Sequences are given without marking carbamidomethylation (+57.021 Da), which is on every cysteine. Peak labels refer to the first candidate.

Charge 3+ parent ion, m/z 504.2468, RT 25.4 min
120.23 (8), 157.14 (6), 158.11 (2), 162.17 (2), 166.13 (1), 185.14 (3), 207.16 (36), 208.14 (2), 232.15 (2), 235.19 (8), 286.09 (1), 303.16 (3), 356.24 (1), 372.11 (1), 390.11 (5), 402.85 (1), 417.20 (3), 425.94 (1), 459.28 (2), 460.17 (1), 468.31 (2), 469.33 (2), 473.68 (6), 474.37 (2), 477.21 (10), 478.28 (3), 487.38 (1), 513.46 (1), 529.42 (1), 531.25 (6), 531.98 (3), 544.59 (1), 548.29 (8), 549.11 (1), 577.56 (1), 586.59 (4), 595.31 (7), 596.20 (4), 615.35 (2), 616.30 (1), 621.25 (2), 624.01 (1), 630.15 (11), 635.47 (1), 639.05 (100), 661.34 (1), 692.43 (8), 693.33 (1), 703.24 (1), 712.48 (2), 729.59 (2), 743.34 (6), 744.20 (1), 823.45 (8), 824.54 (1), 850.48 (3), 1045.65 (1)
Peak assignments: 303.16 y3 +AGR; 390.11 y4 +S; 477.21 y5 +S; 548.29 y6 +A; 595.31 y11 2+; 639.05 y12 2+ +S; 712.48 y13 2+ +F; 235.19 b2 +SF; 850.48 b7; 157.14 y1-H2O; 207.16 a2; 630.15 y12-H2O 2+ or y12-NH3 2+; 120.23 F immonium; 478.28 y5 13C; 549.11 y6 13C
Possible peptides:
1. SFSQDRELASSAGR 99%
Mods: none; Molecular formula: C61H99N21O24; Calculated mass: 1509.7172 Da; Explained intensity: 69%; Bond coverage: 8 of 13; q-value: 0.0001; Neutral mass: 1509.719 Da; Order taken from the database: Q4-E7, A12-R14

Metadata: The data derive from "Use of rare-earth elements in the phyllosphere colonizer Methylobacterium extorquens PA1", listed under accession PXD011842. The sample originates from Methylorubrum extorquens PA1. Conditions of this sample: strain: PA1; material: bacterial cells; setting: in planta (Arabidopsis thaliana phyllosphere). The protease used was trypsin. Run on Orbitrap Fusion, fragmented with HCD. Expect fragment mass errors of up to 0.5 m/z.